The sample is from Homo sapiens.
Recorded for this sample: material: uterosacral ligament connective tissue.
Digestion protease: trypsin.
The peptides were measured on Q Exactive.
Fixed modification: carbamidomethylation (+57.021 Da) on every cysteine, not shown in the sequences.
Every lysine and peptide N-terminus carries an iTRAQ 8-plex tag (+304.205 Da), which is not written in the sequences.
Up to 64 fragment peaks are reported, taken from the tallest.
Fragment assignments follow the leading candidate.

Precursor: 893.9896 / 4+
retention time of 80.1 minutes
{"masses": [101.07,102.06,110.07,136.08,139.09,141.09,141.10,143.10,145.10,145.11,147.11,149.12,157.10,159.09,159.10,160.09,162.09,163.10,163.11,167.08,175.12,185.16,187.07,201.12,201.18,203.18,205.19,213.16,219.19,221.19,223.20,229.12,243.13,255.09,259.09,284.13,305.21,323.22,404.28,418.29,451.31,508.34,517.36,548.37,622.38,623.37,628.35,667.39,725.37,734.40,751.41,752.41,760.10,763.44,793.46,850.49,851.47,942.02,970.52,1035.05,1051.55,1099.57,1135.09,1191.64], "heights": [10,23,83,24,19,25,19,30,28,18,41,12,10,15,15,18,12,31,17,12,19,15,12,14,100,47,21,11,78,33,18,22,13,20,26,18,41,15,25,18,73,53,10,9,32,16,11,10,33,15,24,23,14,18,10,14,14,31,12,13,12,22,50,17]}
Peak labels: y1 +K = 451.31, y2 +G = 508.34, y3 +N = 622.38, y4 +E = 751.41, y5 +V = 850.49, b4 = 725.37, b9++ = 763.44, b12++ +EEV = 942.02, b13++ +G = 970.52, b14++ +E = 1035.05, b15++ +E = 1099.57, b16++ +A = 1135.09, b17++ +I = 1191.64, y4-NH3 = 734.40, immonium E = 102.06, cleaved tag = 305.21
Matches:
1) SGFEPASLKEEVGEEAIVELVENGK (confidence 0.99)
Mods: only the fixed ones | Chemical formula: C137[13C]21H258N37[15N]3O52 | Monoisotopic mass: 3571.9389 Da | Precursor error: -2.7 ppm | Matched intensity: 30% | Backbone bonds with an ion: 13 of 24 | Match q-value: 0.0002 | From protein: Myosin-9 (MYH9, P35579) | Residues: 39-63